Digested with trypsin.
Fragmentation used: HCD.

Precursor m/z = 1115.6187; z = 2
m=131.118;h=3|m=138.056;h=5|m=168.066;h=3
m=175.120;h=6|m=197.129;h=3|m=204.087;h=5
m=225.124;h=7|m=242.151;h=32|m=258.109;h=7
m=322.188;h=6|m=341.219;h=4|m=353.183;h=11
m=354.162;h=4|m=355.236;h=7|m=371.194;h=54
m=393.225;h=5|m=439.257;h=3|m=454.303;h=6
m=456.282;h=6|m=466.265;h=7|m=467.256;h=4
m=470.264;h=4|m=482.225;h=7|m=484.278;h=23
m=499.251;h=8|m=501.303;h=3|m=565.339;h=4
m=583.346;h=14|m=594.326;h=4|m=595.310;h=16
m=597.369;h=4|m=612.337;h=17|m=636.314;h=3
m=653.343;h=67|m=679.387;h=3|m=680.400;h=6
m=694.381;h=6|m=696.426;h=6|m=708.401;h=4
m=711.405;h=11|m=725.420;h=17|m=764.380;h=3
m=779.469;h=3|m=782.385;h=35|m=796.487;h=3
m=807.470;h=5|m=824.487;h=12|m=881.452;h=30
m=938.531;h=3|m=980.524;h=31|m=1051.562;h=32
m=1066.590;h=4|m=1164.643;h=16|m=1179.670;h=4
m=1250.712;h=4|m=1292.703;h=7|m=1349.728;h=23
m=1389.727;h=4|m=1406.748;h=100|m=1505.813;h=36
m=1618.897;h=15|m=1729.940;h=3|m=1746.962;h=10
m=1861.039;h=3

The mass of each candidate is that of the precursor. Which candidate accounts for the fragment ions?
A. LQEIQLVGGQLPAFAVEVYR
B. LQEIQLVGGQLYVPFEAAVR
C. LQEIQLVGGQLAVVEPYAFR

Chosen: C (LQEIQLVGGQLAVVEPYAFR). b and y ions with a match: 18 for A, 18 for B and 25 for C.

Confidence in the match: 99%
Annotation:
175.120,y1 +R
322.188,y2 +F
393.225,y3 +A
653.343,y5 +PY
782.385,y6 +E
881.452,y7 +V
980.524,y8 +V
1051.562,y9 +A
1164.643,y10 +L
1292.703,y11 +Q
1349.728,y12 +G
1406.748,y13 +G
1505.813,y14 +V
1618.897,y15 +L
1746.962,y16 +Q
242.151,b2 +LQ
371.194,b3 +E
484.278,b4 +I
612.337,b5 +Q
725.420,b6 +L
824.487,b7 +V
938.531,b9 +GG
1066.590,b10 +Q
1179.670,b11 +L
1250.712,b12 +A
636.314,y5-NH3
764.380,y6-H2O
1389.727,y13-NH3
1729.940,y16-NH3
225.124,b2-NH3
353.183,b3-H2O
466.265,b4-H2O
467.256,b4-NH3
594.326,b5-H2O
595.310,b5-NH3
708.401,b6-NH3
807.470,b7-NH3
456.282,a4
258.109,internal-QE
341.219,internal-QLV
355.236,internal-IQL
454.303,internal-IQLV
499.251,internal-QEIQ